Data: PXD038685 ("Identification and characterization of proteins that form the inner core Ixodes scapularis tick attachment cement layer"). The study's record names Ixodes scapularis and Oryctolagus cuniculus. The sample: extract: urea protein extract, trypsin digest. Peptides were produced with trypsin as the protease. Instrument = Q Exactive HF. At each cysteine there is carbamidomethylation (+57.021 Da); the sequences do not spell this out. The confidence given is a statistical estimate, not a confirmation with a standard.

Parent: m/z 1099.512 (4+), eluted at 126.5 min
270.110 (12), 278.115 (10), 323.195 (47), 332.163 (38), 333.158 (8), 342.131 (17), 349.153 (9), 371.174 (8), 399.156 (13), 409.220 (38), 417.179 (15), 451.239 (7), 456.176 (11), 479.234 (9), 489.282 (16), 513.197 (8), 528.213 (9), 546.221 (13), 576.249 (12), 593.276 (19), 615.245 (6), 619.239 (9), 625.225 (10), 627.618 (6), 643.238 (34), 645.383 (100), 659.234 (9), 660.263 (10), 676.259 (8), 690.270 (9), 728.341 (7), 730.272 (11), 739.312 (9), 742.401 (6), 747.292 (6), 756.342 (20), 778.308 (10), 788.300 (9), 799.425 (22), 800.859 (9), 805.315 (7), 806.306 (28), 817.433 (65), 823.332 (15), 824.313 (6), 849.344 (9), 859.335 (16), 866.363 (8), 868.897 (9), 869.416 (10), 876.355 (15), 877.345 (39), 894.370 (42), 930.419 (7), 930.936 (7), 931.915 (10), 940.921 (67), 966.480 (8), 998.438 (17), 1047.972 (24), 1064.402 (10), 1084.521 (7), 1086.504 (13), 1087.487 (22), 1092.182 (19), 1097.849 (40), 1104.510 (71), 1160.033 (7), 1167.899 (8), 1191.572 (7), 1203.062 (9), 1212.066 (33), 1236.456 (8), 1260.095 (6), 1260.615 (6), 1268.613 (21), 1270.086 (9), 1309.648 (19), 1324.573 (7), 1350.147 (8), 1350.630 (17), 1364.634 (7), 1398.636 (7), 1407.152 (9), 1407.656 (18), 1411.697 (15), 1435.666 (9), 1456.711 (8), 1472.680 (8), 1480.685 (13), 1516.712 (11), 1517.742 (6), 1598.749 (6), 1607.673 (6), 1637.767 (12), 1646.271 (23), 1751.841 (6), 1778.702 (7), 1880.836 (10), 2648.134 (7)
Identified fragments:
645.383: y6
323.195: y6^2+
817.433: y8
409.220: y8^2+
868.897: y16^2+
1880.836: y18
940.921: y18^2+
627.618: y18^3+
998.438: y19^2+
1047.972: y20^2+
1212.066: y23^2+
1268.613: y24^2+
1350.147: y25^2+
1407.152: y26^2+
1480.685: y27^2+
1646.271: y30^2+
1097.849: y30^3+
1167.899: y32^3+
1191.572: y33^3+
417.179: b4
546.221: b5
660.263: b6
823.332: b7
894.370: b8
1104.510: b10
1364.634: b12
1435.666: b13
1407.656: b39^3+
742.401: y7-18
799.425: y8-18
931.915: y18-18^2+
1160.033: y22-17^2+
1203.062: y23-18^2+
1260.095: y24-17^2+
1637.767: y30-17^2+
528.213: b5-18
643.238: b6-17
805.315: b7-18
806.306: b7-17
876.355: b8-18
877.345: b8-17
1086.504: b10-18
1087.487: b10-17
270.110: int GPD
278.115: int NY
332.163: int YAP
333.158: int AFN
342.131: int PDE
349.153: int NYA
399.156: int GPDE
456.176: int PDEN
479.234: int PYAF
593.276: int PYAFN
619.239: int PDENY
756.342: int PYAFNY
Suggested sequence: FGPDENYAPIPYAFNYLSQLVDGSHSHEEQGDGN(+0.98)GRVTGR, probability 98%
Molecular formula: C192H276N54O66
Calculated monoisotopic mass: 4393.9901 Da
Explained intensity: 74%
Backbone bonds with an ion: 19 of 39
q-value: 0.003
From protein: Cuticular protein, putative (IscW_ISCW024407, B7PPI1)
Species: Ixodes scapularis
Order taken from the database: F1-D4, P9-I10, P11-Y12, S18-L20, G23-S24, H25-D32, G33-N34, G35-G39